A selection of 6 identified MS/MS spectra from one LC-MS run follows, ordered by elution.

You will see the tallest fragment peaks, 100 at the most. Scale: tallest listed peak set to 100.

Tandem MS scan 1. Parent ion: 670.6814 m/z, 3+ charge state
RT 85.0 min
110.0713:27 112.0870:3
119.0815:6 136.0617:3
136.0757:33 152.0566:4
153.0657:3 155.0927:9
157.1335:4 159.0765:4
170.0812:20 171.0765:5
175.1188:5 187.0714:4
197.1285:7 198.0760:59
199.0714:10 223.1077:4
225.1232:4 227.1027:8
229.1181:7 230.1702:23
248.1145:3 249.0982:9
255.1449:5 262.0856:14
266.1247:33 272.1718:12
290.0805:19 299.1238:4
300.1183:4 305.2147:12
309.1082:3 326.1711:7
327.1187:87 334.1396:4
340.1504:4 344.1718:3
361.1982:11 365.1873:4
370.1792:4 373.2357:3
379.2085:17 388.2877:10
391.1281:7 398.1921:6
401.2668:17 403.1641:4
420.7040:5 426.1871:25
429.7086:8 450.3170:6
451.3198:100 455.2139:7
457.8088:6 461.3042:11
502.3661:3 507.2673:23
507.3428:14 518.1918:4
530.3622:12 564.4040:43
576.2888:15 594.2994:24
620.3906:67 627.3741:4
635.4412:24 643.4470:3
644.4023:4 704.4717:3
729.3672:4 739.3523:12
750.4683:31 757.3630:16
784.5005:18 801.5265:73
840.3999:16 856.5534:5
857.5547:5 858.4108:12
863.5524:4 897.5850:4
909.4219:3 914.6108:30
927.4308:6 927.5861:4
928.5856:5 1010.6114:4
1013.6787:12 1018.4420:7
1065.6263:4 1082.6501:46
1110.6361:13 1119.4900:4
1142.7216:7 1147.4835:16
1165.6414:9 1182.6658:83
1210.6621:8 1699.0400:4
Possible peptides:
  HQIQSYTC[Carbamidomethyl]EIDALK[TMTpro] - 0.99
Peak assignments:
- 110.0713: immonium H
- 136.0757: immonium Y
- 248.1145: b2-H2O
- 249.0982: b2-NH3
- 266.1247: b2
- 305.2147: tag ion
- 361.1982: b3-H2O
- 370.1792: b6-H2O 2+
- 379.2085: b3
- 391.1281: internal TC[Carbamidomethyl]E
- 403.1641: internal C[Carbamidomethyl]EI
- 420.7040: b7-H2O 2+
- 429.7086: b7 2+
- 451.3198: y1
- 507.2673: b4
- 518.1918: internal C[Carbamidomethyl]EID
- 564.4040: y2
- 576.2888: b5-H2O
- 594.2994: b5
- 635.4412: y3
- 729.3672: a6
- 739.3523: b6-H2O
- 750.4683: y4
- 757.3630: b6
- 840.3999: b7-H2O
- 858.4108: b7
- 863.5524: y5
- 1018.4420: b8
- 1119.4900: a9
- 1147.4835: b9

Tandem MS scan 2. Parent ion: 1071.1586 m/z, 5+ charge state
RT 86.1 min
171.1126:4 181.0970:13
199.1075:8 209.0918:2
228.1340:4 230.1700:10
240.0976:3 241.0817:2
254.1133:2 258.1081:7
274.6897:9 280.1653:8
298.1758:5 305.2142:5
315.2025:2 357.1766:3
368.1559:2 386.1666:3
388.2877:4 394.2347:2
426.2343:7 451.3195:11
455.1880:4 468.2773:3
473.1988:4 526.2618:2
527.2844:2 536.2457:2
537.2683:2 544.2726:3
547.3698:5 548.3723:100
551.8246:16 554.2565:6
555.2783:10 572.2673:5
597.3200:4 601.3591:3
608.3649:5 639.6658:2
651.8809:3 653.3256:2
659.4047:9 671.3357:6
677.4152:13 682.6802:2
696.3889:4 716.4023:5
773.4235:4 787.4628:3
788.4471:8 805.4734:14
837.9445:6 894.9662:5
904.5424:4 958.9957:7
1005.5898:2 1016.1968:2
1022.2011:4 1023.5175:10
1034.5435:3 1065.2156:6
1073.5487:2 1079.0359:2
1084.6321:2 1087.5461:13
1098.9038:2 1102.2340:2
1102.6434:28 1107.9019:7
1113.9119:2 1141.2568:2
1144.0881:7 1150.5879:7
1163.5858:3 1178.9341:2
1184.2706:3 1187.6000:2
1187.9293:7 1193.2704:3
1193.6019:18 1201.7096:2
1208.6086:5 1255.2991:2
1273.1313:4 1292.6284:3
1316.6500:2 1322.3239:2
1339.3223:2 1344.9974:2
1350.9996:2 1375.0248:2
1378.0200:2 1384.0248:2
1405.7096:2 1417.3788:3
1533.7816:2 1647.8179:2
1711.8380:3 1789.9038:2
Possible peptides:
  [TMTpro]-YEVSK[TMTpro]SENENQEQIEESK[TMTpro]EQQEPSSGGSVVPTVQEPK[TMTpro] via the M+1 peak - 0.98
Peak assignments:
- 171.1126: internal PT-CO
- 181.0970: internal PT-H2O
- 199.1075: internal PT
- 228.1340: internal VQ
- 240.0976: internal QE-H2O
- 258.1081: internal QE
- 274.6897: y2 2+
- 280.1653: internal VPT-H2O
- 298.1758: internal VPT
- 305.2142: tag ion
- 357.1766: internal VQE
- 368.1559: internal QEQ-H2O
- 386.1666: internal QEQ
- 394.2347: y4-H2O 2+
- 426.2343: internal PTVQ
- 451.3195: y1
- 468.2773: b1
- 473.1988: internal PSSGGS
- 548.3723: y2
- 551.8246: y7 2+
- 555.2783: internal PTVQE
- 597.3200: b2
- 601.3591: y8 2+
- 608.3649: b5 2+
- 651.8809: b6 2+
- 659.4047: y3-H2O
- 677.4152: y3
- 696.3889: b3
- 716.4023: b7 2+
- 773.4235: b8 2+
- 787.4628: y4-H2O
- 788.4471: y4-NH3
- 805.4734: y4
- 837.9445: b9 2+
- 894.9662: b10 2+
- 904.5424: y5
- 958.9957: b11 2+
- 1005.5898: y6
- 1022.2011: b18 3+
- 1023.5175: b12 2+
- 1065.2156: b19 3+
- 1079.0359: b13-NH3 2+
- 1084.6321: y7-H2O
- 1087.5461: b13 2+
- 1102.6434: y7
- 1107.9019: b20 3+
- 1144.0881: b14 2+
- 1150.5879: b21 3+
- 1193.6019: b22 3+
- 1201.7096: y8
- 1208.6086: b15 2+
- 1273.1313: b16 2+
- 1316.6500: b17 2+
- 1350.9996: b28 3+
- 1384.0248: b29 3+
- 1789.9038: b22 2+

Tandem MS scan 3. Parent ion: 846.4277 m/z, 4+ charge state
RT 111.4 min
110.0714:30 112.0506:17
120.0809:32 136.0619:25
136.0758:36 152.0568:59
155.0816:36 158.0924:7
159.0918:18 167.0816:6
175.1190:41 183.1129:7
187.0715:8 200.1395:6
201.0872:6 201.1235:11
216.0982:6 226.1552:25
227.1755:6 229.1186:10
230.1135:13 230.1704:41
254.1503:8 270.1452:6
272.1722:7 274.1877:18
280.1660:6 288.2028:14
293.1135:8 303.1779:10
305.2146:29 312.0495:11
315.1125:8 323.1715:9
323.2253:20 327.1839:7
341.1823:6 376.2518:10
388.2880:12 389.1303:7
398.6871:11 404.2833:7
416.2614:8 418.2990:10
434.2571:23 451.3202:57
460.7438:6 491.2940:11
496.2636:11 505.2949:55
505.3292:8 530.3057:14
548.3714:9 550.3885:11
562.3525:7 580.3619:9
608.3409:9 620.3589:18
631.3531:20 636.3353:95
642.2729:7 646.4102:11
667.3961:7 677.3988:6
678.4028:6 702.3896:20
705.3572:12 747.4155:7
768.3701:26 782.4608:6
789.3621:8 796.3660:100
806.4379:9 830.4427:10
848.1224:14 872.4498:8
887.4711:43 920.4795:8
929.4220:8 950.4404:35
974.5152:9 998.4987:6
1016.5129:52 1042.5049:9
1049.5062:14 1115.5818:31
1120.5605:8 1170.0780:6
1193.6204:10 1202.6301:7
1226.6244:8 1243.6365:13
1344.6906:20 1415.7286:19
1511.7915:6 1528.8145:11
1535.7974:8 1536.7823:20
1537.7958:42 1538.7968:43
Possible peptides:
  [TMTpro]-EAMC[Carbamidomethyl]P[Oxidation]GVSGEDSSLLLATQVEGQATNLQR via the M+1 peak - 0.90
Peak assignments:
- 158.0924: y1-NH3
- 175.1190: y1
- 270.1452: internal P[Oxidation]GV
- 303.1779: y2
- 305.2146: tag ion
- 389.1303: internal SGED
- 416.2614: y3
- 434.2571: b1
- 505.2949: b2
- 530.3057: y4
- 608.3409: a3
- 631.3531: y5
- 636.3353: b3
- 702.3896: y6
- 768.3701: a4
- 796.3660: b4
- 830.4427: y7
- 887.4711: y8
- 998.4987: y9-H2O
- 1016.5129: y9
- 1115.5818: y10
- 1226.6244: y11-NH3
- 1243.6365: y11
- 1344.6906: y12
- 1415.7286: y13
- 1511.7915: y14-NH3
- 1528.8145: y14

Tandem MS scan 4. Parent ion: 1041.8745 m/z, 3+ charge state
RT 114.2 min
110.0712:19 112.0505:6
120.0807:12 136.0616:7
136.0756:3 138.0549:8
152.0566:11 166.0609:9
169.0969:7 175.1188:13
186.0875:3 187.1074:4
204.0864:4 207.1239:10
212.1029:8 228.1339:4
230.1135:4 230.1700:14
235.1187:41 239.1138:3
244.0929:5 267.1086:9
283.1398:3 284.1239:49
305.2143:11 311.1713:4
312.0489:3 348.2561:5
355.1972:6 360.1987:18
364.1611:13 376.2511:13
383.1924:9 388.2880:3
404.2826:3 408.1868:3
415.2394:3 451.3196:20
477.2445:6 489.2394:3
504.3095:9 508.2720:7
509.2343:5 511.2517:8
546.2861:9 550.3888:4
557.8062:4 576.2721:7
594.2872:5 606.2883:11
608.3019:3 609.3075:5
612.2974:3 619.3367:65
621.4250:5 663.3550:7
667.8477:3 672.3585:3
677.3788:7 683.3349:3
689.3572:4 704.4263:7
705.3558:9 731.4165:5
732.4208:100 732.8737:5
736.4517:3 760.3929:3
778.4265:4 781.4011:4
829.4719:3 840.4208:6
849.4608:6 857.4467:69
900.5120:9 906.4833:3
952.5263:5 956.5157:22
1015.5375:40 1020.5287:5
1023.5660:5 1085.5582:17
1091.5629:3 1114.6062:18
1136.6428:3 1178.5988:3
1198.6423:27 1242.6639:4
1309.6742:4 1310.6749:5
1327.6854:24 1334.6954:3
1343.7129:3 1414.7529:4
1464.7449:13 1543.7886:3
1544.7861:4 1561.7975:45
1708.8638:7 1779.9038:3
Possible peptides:
  [TMTpro]-AQDLPADVQTAFPHELEVPALSEGQR via the M+1 peak - 0.99
Peak assignments:
- 110.0712: immonium H
- 120.0807: immonium F
- 169.0969: internal PA
- 175.1188: y1
- 186.0875: internal GQ
- 207.1239: internal PH-CO
- 212.1029: internal QT-H2O
- 228.1339: internal VQ
- 230.1135: internal QT
- 235.1187: internal PH
- 239.1138: internal HE-CO
- 244.0929: internal QD
- 267.1086: internal HE
- 284.1239: internal PAD
- 305.2143: tag ion
- 348.2561: a1
- 360.1987: y3
- 364.1611: internal PHE
- 376.2511: b1
- 383.1924: internal PADV
- 477.2445: internal PHEL
- 489.2394: y4
- 504.3095: b2
- 509.2343: internal HELE
- 511.2517: internal PADVQ
- 576.2721: y5
- 606.2883: internal PHELE
- 612.2974: internal PADVQT
- 619.3367: b3
- 689.3572: y6
- 704.4263: a4
- 705.3558: internal PHELEV
- 732.4208: b4
- 732.8737: y13 2+
- 760.3929: y7
- 781.4011: y14 2+
- 829.4719: b5
- 840.4208: y8-NH3
- 857.4467: y8
- 900.5120: b6
- 956.5157: y9
- 1015.5375: b7
- 1085.5582: y10
- 1114.6062: b8
- 1198.6423: y11
- 1242.6639: b9
- 1309.6742: y12-H2O
- 1310.6749: y12-H2O 13C
- 1327.6854: y12
- 1343.7129: b10
- 1414.7529: b11
- 1464.7449: y13
- 1544.7861: b12-NH3
- 1561.7975: p 2+
- 1708.8638: y15
- 1779.9038: y16

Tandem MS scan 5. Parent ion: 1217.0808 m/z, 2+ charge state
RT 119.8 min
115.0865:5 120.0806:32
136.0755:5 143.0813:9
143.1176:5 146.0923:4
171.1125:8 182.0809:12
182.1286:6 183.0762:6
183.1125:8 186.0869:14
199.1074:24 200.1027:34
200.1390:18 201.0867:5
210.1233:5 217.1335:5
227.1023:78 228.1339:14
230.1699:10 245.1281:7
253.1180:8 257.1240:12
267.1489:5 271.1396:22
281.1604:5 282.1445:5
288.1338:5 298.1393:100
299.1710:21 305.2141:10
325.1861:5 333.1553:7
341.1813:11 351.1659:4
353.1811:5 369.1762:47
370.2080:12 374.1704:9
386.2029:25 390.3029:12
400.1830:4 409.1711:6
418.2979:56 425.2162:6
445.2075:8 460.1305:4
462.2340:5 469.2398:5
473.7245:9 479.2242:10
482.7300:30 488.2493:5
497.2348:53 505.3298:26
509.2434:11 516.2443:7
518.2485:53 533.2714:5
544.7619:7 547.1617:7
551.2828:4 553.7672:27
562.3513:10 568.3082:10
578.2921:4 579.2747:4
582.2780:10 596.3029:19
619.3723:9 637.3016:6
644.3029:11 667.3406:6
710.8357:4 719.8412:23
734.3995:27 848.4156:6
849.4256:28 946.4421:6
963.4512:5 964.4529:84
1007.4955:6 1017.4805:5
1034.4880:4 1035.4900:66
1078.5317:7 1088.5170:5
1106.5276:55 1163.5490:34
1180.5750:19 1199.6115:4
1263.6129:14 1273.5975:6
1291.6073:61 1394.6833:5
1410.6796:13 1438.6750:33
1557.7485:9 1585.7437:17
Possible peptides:
  [TMTpro]-LSGGDDDAAGQFFPEAAQVAY - 0.99
Peak assignments:
- 120.0806: immonium F
- 136.0755: immonium Y
- 182.0809: y1
- 200.1027: internal AAG
- 253.1180: y2
- 257.1240: internal AGQ
- 271.1396: internal AAQ
- 298.1393: internal PEA
- 299.1710: internal AQV
- 305.2141: tag ion
- 333.1553: internal GQF
- 369.1762: internal PEAA
- 370.2080: internal AAQV
- 374.1704: internal FPE
- 390.3029: a1
- 400.1830: internal EAAQ
- 418.2979: b1
- 445.2075: internal FPEA
- 462.2340: y4-H2O
- 497.2348: internal PEAAQ
- 505.3298: b2
- 551.2828: y5
- 562.3513: b3
- 596.3029: internal PEAAQV
- 619.3723: b4
- 734.3995: b5
- 848.4156: y8
- 849.4256: b6
- 946.4421: b7-H2O
- 964.4529: b7
- 1007.4955: a8
- 1017.4805: b8-H2O
- 1035.4900: b8
- 1078.5317: a9
- 1088.5170: b9-H2O
- 1106.5276: b9
- 1163.5490: b10
- 1263.6129: a11
- 1273.5975: b11-H2O
- 1291.6073: b11
- 1410.6796: a12
- 1438.6750: b12
- 1557.7485: a13
- 1585.7437: b13

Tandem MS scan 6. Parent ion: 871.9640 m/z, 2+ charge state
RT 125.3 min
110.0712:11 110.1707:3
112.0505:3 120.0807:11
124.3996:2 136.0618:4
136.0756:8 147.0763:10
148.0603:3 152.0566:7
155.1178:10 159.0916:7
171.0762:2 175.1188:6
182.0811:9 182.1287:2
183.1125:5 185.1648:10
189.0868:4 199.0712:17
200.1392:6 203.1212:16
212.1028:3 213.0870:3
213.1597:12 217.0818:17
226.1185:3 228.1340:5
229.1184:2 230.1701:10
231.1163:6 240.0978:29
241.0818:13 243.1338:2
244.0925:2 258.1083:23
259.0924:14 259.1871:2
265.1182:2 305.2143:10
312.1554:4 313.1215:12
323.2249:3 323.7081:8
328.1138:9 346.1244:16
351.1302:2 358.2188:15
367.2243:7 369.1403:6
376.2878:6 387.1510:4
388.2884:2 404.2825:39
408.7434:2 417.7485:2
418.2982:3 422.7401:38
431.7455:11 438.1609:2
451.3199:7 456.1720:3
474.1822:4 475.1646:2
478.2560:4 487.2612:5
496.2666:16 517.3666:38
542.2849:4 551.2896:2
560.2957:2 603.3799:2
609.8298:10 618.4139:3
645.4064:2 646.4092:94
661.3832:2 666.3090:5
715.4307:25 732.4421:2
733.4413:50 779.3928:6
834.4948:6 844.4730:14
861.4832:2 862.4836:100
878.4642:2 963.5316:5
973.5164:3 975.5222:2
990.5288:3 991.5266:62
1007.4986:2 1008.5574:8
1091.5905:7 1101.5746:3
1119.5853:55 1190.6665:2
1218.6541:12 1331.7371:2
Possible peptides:
  [TMTpro]-VLESEEQVLVMY - 0.99
Peak assignments:
- 136.0756: immonium Y
- 182.0811: y1
- 185.1648: internal VL-CO
- 189.0868: internal ES-CO
- 199.0712: internal ES-H2O
- 200.1392: internal QV-CO
- 203.1212: internal VM-CO
- 213.1597: internal VL
- 217.0818: internal ES
- 228.1340: internal QV
- 231.1163: internal VM
- 240.0978: internal EQ-H2O
- 241.0818: internal EE-H2O
- 243.1338: internal LE
- 258.1083: internal EQ
- 259.0924: internal EE
- 305.2143: tag ion
- 313.1215: y2
- 328.1138: internal ESE-H2O
- 346.1244: internal ESE
- 369.1403: internal EEQ-H2O
- 376.2878: a1
- 387.1510: internal EEQ
- 404.2825: b1
- 474.1822: internal SEEQ
- 475.1646: internal ESEE
- 517.3666: b2
- 618.4139: a3
- 646.4092: b3
- 715.4307: b4-H2O
- 733.4413: b4
- 834.4948: a5
- 844.4730: b5-H2O
- 862.4836: b5
- 963.5316: a6
- 973.5164: b6-H2O
- 991.5266: b6
- 1091.5905: a7
- 1101.5746: b7-H2O
- 1119.5853: b7
- 1218.6541: b8
- 1331.7371: b9

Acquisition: Sample species: Homo sapiens. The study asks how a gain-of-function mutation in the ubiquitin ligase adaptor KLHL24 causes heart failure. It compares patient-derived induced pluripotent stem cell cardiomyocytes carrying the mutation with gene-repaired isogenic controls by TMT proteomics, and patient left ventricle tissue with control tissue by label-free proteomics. The sample was digested using trypsin. Setup: Orbitrap Exploris 480, HCD.